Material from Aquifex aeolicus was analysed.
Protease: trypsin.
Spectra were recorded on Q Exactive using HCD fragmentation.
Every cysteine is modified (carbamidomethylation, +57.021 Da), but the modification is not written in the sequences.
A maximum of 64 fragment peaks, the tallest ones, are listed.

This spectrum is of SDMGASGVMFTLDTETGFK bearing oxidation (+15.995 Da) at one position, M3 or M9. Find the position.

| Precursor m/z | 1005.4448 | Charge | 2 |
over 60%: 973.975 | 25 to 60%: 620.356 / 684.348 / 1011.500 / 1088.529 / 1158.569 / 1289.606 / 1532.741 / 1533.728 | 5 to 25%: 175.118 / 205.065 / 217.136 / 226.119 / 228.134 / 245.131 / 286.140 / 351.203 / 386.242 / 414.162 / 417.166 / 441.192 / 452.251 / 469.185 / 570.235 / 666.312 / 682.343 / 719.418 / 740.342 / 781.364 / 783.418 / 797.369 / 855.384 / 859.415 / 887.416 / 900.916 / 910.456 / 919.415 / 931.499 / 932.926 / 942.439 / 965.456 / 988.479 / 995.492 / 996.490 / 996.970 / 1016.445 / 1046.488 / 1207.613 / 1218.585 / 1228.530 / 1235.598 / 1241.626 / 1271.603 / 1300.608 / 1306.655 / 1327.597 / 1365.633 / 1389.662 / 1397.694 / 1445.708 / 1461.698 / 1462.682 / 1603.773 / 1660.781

y11 at 1289.606, y13 at 1445.708 and y14 at 1532.741 will fit M3 but will not fit M9. The residue carrying it is M3: SDM[Oxidation]GASGVMFTLDTETGFK.

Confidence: 0.99
What each peak is: [(351.20, "y3"), (414.16, "b5-CH4SO"), (452.25, "y4"), (682.34, "y6"), (797.37, "y7"), (910.46, "y8"), (1011.50, "y9"), (1158.57, "y10"), (1271.60, "y11-H2O"), (1289.61, "y11"), (1445.71, "y13"), (1532.74, "y14"), (1603.77, "y15"), (1660.78, "y16")]